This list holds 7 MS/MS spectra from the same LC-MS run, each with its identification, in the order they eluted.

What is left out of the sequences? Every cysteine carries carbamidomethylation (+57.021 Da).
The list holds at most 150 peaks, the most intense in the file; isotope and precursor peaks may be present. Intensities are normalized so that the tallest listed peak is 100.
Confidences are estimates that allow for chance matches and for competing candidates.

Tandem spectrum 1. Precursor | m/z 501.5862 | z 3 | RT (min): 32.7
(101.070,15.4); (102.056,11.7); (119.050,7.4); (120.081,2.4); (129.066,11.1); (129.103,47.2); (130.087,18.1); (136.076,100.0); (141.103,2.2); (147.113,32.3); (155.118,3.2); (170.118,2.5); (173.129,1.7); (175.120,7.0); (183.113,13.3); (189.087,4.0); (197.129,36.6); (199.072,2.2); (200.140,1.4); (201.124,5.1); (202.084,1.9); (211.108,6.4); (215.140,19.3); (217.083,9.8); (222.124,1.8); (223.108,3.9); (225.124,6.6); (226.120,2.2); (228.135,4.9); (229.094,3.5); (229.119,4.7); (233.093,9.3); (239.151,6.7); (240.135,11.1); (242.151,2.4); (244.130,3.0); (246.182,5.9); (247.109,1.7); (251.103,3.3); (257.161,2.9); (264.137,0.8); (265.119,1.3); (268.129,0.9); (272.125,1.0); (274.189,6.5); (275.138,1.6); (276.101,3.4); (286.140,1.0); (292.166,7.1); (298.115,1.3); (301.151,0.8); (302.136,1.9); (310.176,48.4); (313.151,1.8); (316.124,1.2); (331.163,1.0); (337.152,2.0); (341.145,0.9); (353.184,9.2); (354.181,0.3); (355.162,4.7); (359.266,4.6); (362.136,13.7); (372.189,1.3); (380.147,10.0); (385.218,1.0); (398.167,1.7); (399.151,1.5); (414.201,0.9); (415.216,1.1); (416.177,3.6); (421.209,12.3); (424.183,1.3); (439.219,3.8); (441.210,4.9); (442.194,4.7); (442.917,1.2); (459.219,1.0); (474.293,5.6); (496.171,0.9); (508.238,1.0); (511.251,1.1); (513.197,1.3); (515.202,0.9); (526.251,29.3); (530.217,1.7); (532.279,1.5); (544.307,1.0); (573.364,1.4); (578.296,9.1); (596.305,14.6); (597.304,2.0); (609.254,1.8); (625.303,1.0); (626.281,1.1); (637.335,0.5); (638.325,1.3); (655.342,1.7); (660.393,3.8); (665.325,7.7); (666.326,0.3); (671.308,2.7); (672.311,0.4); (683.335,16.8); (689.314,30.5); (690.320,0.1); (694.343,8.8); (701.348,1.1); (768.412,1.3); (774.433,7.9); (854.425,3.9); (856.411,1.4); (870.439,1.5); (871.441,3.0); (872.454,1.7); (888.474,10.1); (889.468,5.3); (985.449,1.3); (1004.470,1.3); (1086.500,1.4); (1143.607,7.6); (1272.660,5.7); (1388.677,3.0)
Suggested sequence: EIQKDSIYSEYK
Match probability: 0.99
Other contenders: none
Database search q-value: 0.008
Neutral mass: 1501.737 Da
Peaks accounted for: 101.070 Imm-Q, 102.056 a1, 129.103 y1-H2O, 130.087 y1-NH3, 136.076 Imm-Y, 147.113 y1, 173.129 internal-SI-CO, 183.113 internal-SI-H2O, 189.087 internal-SE-CO, 199.072 internal-SE-H2O, 201.124 internal-SI, 211.108 y3-H2O²⁺, 215.140 a2, 217.083 internal-SE, 223.108 internal-YS-CO, 225.124 b2-H2O, 233.093 internal-YS-H2O, 242.151 internal-IQ, 244.130 internal-KD, 251.103 internal-YS, 257.161 internal-QK, 292.166 y2-H2O, 310.176 y2, 313.151 internal-KDS-H2O, 331.163 internal-KDS, 353.184 b3-H2O, 362.136 internal-YSE-H2O, 372.189 internal-QKD, 380.147 internal-YSE, 421.209 y3-H2O, 439.219 y3, 459.219 internal-QKDS, 508.238 y4-H2O, 526.251 y4, 596.305 b5-H2O, 597.304 b5-H2O+i, 671.308 y5-H2O, 672.311 y5-H2O+i, 683.335 b6-H2O, 689.314 y5, 690.320 y5+i, 701.348 b6

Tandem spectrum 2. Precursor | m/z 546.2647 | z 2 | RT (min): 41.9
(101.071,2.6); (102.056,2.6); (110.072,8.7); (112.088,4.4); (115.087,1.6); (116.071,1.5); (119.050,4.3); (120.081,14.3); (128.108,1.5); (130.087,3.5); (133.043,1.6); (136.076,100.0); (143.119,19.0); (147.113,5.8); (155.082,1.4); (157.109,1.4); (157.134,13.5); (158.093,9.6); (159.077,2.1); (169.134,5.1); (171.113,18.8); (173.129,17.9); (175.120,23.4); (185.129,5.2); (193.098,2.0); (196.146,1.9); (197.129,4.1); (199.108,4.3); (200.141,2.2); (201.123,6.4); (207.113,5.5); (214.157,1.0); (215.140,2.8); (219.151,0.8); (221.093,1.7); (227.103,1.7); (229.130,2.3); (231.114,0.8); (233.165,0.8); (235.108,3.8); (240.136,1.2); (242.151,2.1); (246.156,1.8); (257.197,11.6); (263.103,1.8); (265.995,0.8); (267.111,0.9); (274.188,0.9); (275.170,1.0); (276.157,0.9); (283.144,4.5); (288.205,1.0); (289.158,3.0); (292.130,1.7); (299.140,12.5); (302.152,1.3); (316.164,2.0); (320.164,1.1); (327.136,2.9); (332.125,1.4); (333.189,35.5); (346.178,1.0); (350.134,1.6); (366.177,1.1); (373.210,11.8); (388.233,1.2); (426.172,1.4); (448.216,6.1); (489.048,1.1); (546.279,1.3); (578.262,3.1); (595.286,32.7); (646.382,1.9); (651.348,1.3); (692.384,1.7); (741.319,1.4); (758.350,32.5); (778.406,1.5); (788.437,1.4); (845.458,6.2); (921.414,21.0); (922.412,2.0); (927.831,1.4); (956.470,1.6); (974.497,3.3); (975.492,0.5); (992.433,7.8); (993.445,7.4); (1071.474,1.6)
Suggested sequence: VAYYFDSAR
Match probability: 0.99
Other contenders: none
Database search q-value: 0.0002
Neutral mass: 1090.515 Da
Peaks accounted for: 112.088 Imm-R-NH3, 120.081 Imm-F, 136.076 Imm-Y, 143.119 a2, 157.109 y1-H2O, 158.093 y1-NH3, 159.077 internal-SA, 171.113 b2, 175.120 y1, 207.113 internal-AY-CO, 229.130 y2-NH3, 235.108 internal-AY, 246.156 y2, 263.103 internal-FD, 299.140 internal-YY-CO, 316.164 b3-H2O, 327.136 internal-YY, 332.125 internal-FDS-H2O, 333.189 y3, 350.134 internal-FDS, 448.216 y4, 578.262 y5-NH3, 595.286 y5, 741.319 b6-H2O, 758.350 y6, 921.414 y7, 922.412 y7+i

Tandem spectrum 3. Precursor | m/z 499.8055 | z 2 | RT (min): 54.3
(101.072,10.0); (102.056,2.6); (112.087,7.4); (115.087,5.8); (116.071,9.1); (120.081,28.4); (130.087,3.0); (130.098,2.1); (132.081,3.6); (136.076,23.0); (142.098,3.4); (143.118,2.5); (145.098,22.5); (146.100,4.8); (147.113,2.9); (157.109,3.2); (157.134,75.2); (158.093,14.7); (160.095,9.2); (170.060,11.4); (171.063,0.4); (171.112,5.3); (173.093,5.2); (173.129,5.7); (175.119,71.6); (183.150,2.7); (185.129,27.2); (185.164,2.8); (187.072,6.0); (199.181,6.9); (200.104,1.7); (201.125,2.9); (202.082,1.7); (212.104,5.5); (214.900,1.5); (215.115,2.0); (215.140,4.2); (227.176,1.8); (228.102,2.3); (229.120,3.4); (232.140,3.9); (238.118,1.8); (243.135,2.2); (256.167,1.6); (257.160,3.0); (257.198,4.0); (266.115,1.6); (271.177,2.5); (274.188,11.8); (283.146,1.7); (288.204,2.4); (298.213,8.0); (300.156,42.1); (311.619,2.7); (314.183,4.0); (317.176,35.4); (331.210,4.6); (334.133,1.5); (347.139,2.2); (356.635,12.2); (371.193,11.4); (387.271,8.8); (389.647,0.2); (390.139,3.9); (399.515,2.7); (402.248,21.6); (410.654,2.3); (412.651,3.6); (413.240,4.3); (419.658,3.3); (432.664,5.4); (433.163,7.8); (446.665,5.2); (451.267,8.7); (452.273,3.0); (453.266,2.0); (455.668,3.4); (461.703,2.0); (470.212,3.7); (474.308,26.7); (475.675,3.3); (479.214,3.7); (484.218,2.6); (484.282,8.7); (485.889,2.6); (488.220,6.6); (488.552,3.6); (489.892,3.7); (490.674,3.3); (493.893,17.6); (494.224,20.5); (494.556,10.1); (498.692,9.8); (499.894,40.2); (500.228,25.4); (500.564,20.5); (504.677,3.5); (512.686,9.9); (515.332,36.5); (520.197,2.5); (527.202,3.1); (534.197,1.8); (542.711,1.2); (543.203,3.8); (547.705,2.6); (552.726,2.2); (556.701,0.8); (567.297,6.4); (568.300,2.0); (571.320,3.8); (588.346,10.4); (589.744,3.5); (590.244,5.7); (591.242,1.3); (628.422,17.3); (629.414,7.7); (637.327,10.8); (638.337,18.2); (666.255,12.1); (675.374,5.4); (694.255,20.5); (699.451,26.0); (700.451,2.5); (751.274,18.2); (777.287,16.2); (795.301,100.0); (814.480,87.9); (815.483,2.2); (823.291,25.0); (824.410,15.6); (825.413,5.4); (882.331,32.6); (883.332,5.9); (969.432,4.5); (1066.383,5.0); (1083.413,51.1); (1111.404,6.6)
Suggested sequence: AIDALLAVGR
Match probability: 0.99
Other contenders: none
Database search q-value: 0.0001
Neutral mass: 997.596 Da
Peaks accounted for: 112.087 Imm-R-NH3, 157.109 y1-H2O, 157.134 a2, 158.093 y1-NH3, 175.119 y1, 185.129 b2, 215.115 y2-NH3, 232.140 y2, 298.213 internal-ALL, 300.156 b3, 314.183 y3-NH3, 331.210 y3, 371.193 b4, 402.248 y4, 413.240 internal-IDAL, 484.282 b5, 515.332 y5, 628.422 y6, 699.451 y7, 700.451 y7+i, 814.480 y8, 815.483 y8+i

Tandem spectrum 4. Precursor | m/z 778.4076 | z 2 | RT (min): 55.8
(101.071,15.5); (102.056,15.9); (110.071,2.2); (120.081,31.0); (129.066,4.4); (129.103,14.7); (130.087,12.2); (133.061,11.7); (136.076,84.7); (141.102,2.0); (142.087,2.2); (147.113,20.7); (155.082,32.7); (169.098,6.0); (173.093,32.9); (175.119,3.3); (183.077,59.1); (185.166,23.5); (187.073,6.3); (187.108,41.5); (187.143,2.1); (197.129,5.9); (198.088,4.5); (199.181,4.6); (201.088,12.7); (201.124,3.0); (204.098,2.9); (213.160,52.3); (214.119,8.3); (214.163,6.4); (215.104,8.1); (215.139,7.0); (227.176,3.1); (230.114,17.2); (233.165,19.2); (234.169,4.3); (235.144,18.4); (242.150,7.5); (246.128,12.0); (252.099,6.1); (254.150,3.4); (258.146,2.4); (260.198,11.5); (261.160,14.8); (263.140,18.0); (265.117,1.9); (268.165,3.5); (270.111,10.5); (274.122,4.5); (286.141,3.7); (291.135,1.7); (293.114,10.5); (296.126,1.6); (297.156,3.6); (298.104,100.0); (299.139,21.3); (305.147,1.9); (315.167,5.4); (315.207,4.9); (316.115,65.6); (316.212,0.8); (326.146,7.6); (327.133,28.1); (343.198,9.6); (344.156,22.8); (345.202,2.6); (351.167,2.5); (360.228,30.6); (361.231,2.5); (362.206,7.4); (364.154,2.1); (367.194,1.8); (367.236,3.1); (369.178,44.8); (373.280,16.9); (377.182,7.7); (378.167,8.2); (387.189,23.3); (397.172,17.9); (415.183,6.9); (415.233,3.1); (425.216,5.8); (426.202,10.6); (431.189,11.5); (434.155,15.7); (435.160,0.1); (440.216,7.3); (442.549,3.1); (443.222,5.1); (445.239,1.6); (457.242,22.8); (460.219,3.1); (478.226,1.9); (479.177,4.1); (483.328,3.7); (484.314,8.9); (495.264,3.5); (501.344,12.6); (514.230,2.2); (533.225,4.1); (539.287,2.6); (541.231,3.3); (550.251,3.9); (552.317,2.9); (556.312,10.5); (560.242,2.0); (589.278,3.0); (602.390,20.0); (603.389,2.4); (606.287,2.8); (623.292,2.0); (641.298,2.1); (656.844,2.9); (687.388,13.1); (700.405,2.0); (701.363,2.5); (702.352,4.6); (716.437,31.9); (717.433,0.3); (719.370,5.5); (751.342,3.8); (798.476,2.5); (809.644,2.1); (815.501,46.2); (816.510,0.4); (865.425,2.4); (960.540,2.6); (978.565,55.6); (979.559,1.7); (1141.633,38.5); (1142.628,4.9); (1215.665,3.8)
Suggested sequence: EADVYYVNTQLLK
Match probability: 0.99
Other contenders: none
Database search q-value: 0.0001
Neutral mass: 1554.801 Da
Peaks accounted for: 101.071 Imm-Q, 102.056 a1, 129.103 y1-H2O, 130.087 y1-NH3, 136.076 Imm-Y, 147.113 y1, 173.093 a2, 183.077 b2-H2O, 187.073 internal-AD, 187.108 internal-DV-CO, 199.181 internal-LL-CO, 201.088 b2, 214.119 internal-VN, 215.104 internal-DV, 227.176 internal-LL, 230.114 internal-TQ, 235.144 internal-VY-CO, 242.150 internal-QL, 260.198 y2, 263.140 internal-VY, 286.141 internal-ADV, 297.156 internal-VNT-H2O, 298.104 b3-H2O, 299.139 internal-YY-CO, 315.167 internal-VNT, 316.115 b3, 326.146 internal-NTQ-H2O, 327.133 internal-YY, 343.198 internal-TQL, 344.156 internal-NTQ, 373.280 y3, 377.182 internal-YVN, 378.167 internal-DVY, 387.189 a4, 397.172 b4-H2O, 415.183 b4, 426.202 internal-VYY, 457.242 internal-NTQL, 483.328 y4-H2O, 484.314 y4-NH3, 501.344 y4, 541.231 internal-DVYY, 560.242 b5-H2O, 602.390 y5, 603.389 y5+i, 716.437 y6, 798.476 y7-NH3, 815.501 y7, 816.510 y7+i, 978.565 y8, 1141.633 y9, 1142.628 y9+i

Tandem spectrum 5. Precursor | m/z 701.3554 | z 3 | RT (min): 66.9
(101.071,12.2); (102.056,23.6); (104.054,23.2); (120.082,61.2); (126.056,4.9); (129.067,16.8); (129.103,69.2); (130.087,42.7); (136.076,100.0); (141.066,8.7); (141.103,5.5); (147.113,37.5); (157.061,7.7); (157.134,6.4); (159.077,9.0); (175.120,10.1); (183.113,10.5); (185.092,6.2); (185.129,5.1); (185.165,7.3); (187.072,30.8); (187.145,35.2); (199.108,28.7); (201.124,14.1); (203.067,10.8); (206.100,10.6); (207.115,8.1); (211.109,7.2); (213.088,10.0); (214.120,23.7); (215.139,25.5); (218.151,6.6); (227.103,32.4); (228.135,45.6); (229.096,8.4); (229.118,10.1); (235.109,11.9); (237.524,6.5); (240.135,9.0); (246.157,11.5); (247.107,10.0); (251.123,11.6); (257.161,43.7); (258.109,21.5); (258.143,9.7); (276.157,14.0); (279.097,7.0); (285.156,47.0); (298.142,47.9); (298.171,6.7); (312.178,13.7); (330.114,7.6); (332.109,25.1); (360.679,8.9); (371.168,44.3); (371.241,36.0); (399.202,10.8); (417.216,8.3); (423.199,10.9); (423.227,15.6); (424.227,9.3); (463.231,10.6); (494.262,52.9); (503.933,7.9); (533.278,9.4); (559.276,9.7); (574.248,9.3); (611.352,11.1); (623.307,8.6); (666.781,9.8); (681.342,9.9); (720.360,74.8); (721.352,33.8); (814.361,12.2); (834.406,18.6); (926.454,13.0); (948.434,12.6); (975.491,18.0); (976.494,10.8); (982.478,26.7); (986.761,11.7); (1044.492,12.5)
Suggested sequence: AGGVINVSDEVLNNPEAFEK
Match probability: 0.99
Other contenders: none
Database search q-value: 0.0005
Neutral mass: 2101.044 Da
Peaks accounted for: 101.071 a2, 102.056 Imm-E, 120.082 Imm-F, 129.067 b2, 129.103 y1-H2O, 130.087 y1-NH3, 147.113 y1, 214.120 internal-GGV, 257.161 a4, 258.143 y2-H2O, 276.157 y2, 285.156 b4, 298.142 internal-PEA, 332.109 internal-SDE, 360.679 y6²⁺, 423.227 y3, 424.227 y3+i, 494.262 y4, 611.352 b7, 623.307 y5, 720.360 y6, 834.406 y7, 948.434 y8, 1044.492 y9-NH3

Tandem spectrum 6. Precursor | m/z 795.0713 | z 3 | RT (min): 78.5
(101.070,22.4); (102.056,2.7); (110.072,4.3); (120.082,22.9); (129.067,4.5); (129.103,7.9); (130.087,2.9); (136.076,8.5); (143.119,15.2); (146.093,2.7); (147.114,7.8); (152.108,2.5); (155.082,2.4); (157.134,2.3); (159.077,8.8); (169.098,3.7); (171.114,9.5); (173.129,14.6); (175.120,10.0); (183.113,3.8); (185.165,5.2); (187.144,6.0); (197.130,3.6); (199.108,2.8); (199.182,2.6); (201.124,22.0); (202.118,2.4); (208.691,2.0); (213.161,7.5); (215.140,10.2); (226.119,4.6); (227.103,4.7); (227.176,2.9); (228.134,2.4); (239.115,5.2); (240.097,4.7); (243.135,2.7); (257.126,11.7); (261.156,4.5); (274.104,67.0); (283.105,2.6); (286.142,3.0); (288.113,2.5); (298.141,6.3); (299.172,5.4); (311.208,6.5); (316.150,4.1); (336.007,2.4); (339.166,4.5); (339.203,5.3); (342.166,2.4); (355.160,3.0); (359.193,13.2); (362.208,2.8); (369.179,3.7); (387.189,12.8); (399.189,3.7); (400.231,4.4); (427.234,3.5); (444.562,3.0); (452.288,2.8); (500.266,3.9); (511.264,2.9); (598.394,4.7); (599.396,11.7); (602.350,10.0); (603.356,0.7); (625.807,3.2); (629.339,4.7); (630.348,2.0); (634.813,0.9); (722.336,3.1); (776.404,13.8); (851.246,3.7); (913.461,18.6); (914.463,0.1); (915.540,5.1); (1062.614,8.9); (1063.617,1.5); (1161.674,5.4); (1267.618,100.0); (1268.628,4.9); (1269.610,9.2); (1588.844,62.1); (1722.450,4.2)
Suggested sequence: TGDILTVDSLTPEQHFTQGPAR
Match probability: 0.90
Other contenders: none
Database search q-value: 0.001
Neutral mass: 2382.192 Da
Peaks accounted for: 101.070 Imm-Q, 102.056 Imm-E, 110.072 Imm-H, 120.082 Imm-F, 159.077 b2, 175.120 y1, 226.119 internal-GPA, 274.104 b3, 286.142 internal-GDI, 298.141 internal-TVD-H2O, 316.150 internal-TVD, 355.160 internal-PEQ, 359.193 a4, 369.179 b4-H2O, 387.189 b4, 400.231 y4, 500.266 b5, 511.264 y5-NH3, 625.807 y11-NH3²⁺, 629.339 y6, 776.404 y7, 913.461 y8, 914.463 y8+i, 1267.618 y11, 1268.628 y11+i

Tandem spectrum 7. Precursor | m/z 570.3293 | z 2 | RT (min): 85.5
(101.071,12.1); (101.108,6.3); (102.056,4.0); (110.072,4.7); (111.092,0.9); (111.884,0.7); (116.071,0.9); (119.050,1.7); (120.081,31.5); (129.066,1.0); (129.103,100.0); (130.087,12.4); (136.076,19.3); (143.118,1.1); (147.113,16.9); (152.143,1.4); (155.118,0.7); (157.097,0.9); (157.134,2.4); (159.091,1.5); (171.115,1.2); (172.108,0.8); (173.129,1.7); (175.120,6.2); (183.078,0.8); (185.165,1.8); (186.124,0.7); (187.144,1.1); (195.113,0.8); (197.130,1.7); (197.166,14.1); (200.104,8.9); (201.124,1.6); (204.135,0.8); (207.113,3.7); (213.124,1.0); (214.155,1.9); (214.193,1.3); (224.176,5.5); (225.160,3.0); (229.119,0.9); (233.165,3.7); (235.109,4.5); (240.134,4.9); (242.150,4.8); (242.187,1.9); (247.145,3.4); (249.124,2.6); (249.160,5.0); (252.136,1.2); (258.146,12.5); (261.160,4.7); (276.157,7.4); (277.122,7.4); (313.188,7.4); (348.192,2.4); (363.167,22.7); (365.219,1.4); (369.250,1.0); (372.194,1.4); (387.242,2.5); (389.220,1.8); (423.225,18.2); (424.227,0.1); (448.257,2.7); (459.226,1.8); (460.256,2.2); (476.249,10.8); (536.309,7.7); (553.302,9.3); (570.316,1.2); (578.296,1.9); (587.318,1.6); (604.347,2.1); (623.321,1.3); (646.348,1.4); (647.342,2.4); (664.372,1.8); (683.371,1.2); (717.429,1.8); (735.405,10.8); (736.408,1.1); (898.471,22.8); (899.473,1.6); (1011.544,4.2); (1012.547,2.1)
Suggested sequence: KLYAQLFEK
Match probability: 0.99
Other contenders: none
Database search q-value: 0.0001
Neutral mass: 1138.644 Da
Peaks accounted for: 101.071 Imm-Q, 101.108 a1, 102.056 Imm-E, 120.081 Imm-F, 129.103 y1-H2O, 130.087 y1-NH3, 136.076 Imm-Y, 147.113 y1, 172.108 internal-AQ-CO, 200.104 internal-AQ, 207.113 internal-YA-CO, 214.155 internal-QL-CO, 214.193 a2, 224.176 b2-H2O, 225.160 b2-NH3, 233.165 internal-LF-CO, 235.109 internal-YA, 242.150 internal-QL, 242.187 b2, 258.146 y2-H2O, 261.160 internal-LF, 276.157 y2, 313.188 internal-AQL, 348.192 internal-LYA, 363.167 internal-YAQ, 387.242 b3-H2O, 389.220 internal-QLF, 423.225 y3, 424.227 y3+i, 460.256 internal-AQLF, 476.249 internal-LYAQ, 536.309 y4, 587.318 b5-NH3, 604.347 b5, 647.342 y5-NH3, 664.372 y5, 717.429 b6, 735.405 y6, 736.408 y6+i, 898.471 y7, 899.473 y7+i, 1011.544 y8, 1012.547 y8+i

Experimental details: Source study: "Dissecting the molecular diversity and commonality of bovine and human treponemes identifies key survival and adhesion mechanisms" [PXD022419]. Sample conditions: organism: Treponema sp. T19; material: cell pellet. The proteins were cleaved with trypsin. For these measurements the instrument was Q Exactive.